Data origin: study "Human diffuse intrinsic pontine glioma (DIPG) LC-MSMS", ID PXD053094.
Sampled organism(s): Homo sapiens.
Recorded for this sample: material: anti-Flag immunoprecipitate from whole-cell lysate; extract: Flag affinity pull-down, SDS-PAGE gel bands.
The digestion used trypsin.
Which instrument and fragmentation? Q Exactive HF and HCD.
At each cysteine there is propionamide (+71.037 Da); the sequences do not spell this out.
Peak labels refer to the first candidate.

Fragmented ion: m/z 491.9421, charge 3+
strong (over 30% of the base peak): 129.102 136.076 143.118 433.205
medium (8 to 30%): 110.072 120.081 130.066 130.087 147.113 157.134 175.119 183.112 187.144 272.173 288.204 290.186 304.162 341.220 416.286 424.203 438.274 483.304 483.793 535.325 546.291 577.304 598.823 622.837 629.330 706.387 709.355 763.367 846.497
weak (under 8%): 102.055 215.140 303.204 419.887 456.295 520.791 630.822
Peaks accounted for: no assignments
Best match: no peptide assigned